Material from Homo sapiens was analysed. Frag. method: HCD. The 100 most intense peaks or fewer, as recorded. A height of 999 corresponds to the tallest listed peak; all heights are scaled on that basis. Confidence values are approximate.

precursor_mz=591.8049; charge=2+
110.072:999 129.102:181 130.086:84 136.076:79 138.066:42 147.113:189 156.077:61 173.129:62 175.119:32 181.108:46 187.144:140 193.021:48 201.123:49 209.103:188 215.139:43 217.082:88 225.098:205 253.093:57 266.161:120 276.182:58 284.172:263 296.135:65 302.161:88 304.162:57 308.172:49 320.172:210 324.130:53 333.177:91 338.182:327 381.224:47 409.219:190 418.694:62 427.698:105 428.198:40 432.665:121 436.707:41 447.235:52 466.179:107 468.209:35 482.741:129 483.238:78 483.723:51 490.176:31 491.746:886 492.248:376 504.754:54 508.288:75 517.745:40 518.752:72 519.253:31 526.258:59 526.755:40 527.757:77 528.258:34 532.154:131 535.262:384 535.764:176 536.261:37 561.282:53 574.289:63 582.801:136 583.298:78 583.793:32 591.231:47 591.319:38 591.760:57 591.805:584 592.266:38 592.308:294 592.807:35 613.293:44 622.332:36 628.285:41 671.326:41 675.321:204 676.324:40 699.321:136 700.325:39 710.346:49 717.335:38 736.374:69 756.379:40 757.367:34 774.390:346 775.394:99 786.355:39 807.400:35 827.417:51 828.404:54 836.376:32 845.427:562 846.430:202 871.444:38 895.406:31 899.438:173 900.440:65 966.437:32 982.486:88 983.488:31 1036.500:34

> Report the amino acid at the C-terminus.
K (lysine).

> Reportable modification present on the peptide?
None.

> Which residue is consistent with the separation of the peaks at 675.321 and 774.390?
Here the gap is 99.069, a match for valine (V) with its residue mass of 99.068.

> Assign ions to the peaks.
147.113	y1
284.172	y2
447.235	y3
561.282	y4
675.321	y5
774.390	y6
845.427	y7
982.486	y8
491.746	y8^2
535.262	y9^2
201.123	b2
338.182	b3
409.219	b4
508.288	b5
622.332	b6
736.374	b7
899.438	b8
1036.500	b9
518.752	b9^2
129.102	y1-H2O
130.086	y1-NH3
266.161	y2-H2O
757.367	y6-NH3
828.404	y7-NH3
526.258	y9-H2O^2
320.172	b3-H2O
173.129	a2
381.224	a4
871.444	a8
582.801	prec-H2O^2
591.805	prec^2
181.108	internal HA-CO
209.103	internal HA
225.098	internal SH
296.135	internal SHA
308.172	internal HAV
110.072	imm(H)
136.076	imm(Y)
492.248	y8^2 isotope
519.253	b9^2 isotope
526.755	y9-H2O^2 isotope
535.764	y9^2 isotope
536.261	y9^2 2nd isotope
583.298	prec-H2O^2 isotope
592.308	prec^2 isotope
592.807	prec^2 2nd isotope
676.324	y5 isotope
775.394	y6 isotope
846.430	y7 isotope
900.440	b8 isotope
983.488	y8 isotope

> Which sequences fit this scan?
LSHAVNNYHK
Conf.: 99%

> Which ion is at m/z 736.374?
m/z 736.374 is due to b7, that is, the first 7 residues (LSHAVNN), charge 1+.

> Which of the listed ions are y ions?
y1, y2, y3, y4, y5, y6, y7, y8 and y9.

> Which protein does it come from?
Apolipoprotein B-100 (APOB, P04114), residues 445 to 454.

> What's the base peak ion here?
Ion: imm(H). m/z: 110.072. Corresponds to the immonium ion of histidine.